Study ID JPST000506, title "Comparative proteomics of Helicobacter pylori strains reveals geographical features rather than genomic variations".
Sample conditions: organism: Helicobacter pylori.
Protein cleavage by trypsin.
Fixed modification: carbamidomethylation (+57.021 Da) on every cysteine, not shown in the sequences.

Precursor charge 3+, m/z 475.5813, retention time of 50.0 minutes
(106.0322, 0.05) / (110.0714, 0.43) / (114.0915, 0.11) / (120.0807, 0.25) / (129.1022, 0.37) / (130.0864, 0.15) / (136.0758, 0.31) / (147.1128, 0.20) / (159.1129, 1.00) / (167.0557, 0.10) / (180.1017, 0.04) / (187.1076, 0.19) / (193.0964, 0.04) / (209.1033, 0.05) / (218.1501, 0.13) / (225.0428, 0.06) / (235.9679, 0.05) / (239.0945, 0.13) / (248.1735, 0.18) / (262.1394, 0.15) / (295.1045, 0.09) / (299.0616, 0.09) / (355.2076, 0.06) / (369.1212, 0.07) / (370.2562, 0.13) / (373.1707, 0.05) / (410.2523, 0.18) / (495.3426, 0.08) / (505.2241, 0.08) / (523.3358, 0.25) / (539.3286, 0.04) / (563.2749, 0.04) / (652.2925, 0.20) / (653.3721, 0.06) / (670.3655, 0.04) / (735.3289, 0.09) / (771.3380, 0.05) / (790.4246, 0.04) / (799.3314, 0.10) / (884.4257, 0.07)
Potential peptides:
1. SVIGYDHNALHAK 99%
Mods: none | Monoisotopic mass: 1423.7208 Da | Share of listed intensity explained: 53% | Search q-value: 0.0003
What each peak is: 147.1128 [y1], 218.1501 [y2], 355.2076 [y3], 539.3286 [y5], 653.3721 [y6], 790.4246 [y7], 563.2749 [y10^2], 187.1076 [b2], 129.1022 [y1-18], 130.0864 [y1-17], 159.1129 [a2], 209.1033 [int(HA)], 110.0714 [imm(H)], 136.0758 [imm(Y)]